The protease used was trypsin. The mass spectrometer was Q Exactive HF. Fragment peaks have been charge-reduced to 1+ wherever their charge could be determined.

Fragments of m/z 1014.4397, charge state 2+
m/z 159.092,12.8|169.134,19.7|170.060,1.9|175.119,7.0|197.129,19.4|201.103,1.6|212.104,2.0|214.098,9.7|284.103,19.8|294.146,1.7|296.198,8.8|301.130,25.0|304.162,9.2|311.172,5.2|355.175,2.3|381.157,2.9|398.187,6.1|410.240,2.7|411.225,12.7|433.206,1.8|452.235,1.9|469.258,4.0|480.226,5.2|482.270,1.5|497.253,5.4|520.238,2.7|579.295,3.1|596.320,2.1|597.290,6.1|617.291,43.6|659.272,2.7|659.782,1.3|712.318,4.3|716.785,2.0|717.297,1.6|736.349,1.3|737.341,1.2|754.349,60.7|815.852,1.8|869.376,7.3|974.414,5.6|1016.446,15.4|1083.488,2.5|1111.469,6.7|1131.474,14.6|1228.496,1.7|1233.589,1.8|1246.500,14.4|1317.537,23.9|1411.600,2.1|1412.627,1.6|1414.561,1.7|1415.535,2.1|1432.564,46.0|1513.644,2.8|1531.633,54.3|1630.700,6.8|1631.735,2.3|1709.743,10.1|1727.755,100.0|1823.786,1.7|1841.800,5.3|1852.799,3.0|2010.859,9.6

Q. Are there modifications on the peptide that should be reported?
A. No modifications to list.

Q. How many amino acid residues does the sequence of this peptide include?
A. Residue count: 17.

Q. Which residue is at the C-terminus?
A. Arginine (R).

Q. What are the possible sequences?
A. WNPVVDADDFDHPSEER
ID confidence: 0.99

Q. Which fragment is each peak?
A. y_1+ (175.119), y_2+ (304.162), y_3+ (433.206), y_4+ (520.238), y_5+ (617.291), y_6+ (754.349), y_7+ (869.376), y_8+ (1016.446), y_9+ (1131.474), y_10+ (1246.500), y_11+ (1317.537), y_11++ (659.272), y_12+ (1432.564), y_12++ (716.785), y_13+ (1531.633), y_14+ (1630.700), y_14++ (815.852), y_15+ (1727.755), y_16+ (1841.800), b_2+ (301.130), b_3+ (398.187), b_4+ (497.253), b_5+ (596.320), b_12+ (1411.600), y_10-H2O+ (1228.496), y_12-H2O+ (1414.561), y_12-NH3+ (1415.535), y_15-H2O+ (1709.743), y_16-H2O+ (1823.786), b_2-NH3+ (284.103), b_3-NH3+ (381.157), b_4-NH3+ (480.226), b_5-NH3+ (579.295), a_4+ (469.258), int(PV-CO) (169.134), int(PV) (197.129), int(NP) (212.104), int(PVV) (296.198), int(NPV) (311.172), int(NPVV) (410.240), int(PVVD) (411.225), int(PVVDAD) (597.290), imm W (159.092)

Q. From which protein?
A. Glutathione-regulated potassium-efflux system ancillary protein KefF (kefF, A0ABY3Z1J0), residues 44 to 60.